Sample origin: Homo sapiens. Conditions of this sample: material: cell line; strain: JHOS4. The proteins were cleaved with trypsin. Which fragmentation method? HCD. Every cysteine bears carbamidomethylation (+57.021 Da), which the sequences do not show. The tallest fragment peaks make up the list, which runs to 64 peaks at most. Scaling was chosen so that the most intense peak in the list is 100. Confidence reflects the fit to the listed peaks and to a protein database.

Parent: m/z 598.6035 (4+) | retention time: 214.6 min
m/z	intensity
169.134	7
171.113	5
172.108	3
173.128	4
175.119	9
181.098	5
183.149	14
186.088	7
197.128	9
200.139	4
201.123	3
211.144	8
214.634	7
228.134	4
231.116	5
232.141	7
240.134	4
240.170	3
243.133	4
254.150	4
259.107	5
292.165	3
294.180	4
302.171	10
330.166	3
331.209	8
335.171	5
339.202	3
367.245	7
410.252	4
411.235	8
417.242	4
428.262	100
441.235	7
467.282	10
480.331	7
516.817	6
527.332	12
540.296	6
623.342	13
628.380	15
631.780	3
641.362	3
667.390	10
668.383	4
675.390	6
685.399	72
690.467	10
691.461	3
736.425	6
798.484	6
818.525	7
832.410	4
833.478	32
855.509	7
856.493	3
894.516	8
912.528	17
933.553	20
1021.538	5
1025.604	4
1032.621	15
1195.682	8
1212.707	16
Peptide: PLRLPLQDVYK(+43.01)IGGIGTVPVGR, 0.99
Mods: carbamylation on K11
Formula: C109H183N31O29
Theoretical neutral mass: 2390.3798 Da
Error: +2.1 ppm
Intensity explained: 72%
Fragment matches: internal VP-CO = 169.134 | internal IG = 171.113 | internal TV-CO = 173.128 | y1+ = 175.119 | a2+ = 183.149 | internal VP = 197.128 | internal TV = 201.123 | b2+ = 211.144 | y4++ = 214.634 | internal IGG = 228.134 | y2+ = 232.141 | internal PVG = 254.150 | y3+ = 331.209 | internal YK(+43.01) = 335.171 | internal PLQ = 339.202 | b3+ = 367.245 | y4-H2O+ = 410.252 | y4-NH3+ = 411.235 | y4+ = 428.262 | b8++ = 467.282 | b4+ = 480.331 | b9++ = 516.817 | y5+ = 527.332 | y6+ = 628.380 | y7-H2O+ = 667.390 | y7+ = 685.399 | b6+ = 690.467 | y8+ = 798.484 | b7+ = 818.525 | y9+ = 855.509 | y10-H2O+ = 894.516 | y10+ = 912.528 | b8+ = 933.553 | y11+ = 1025.604 | b9+ = 1032.621 | b10+ = 1195.682